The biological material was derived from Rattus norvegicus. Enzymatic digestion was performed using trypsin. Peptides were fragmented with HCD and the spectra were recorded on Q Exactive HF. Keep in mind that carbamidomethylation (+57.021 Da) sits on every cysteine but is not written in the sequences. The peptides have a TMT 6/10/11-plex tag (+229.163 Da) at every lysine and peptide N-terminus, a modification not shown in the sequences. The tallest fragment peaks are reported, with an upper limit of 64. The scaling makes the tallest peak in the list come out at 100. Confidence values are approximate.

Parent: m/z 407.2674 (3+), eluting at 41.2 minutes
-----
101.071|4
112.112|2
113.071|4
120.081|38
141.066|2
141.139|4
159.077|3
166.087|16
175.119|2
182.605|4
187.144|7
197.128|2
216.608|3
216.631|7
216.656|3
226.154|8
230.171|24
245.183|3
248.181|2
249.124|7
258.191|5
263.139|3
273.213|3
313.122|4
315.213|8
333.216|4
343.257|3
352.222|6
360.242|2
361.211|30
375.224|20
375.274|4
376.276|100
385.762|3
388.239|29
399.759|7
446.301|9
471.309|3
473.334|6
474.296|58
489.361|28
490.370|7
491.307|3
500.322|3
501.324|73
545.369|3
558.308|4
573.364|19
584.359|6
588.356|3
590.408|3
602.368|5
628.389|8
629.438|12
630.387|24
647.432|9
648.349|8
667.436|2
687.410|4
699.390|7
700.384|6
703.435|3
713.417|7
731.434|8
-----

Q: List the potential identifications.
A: MIVGTLK
Posterior probability: 0.99

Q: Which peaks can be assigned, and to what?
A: 376.276 y1, 474.296 b2, 361.211 b1, 489.361 y2, 230.171 whole tag, 630.387 b4, 573.364 b3, 647.432 y4, 446.301 a2, 315.213 y4-H2O++, 731.434 b5, 713.417 b5-H2O, 333.216 a1, 590.408 y3, 159.077 int GT, 703.435 a5, 545.369 a3, 245.183 y2++, 141.066 int GT-H2O

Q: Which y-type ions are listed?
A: y1, y2, y3 and y4.

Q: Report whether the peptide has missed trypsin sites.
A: None.

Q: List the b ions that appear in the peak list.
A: b1, b2, b3, b4 and b5.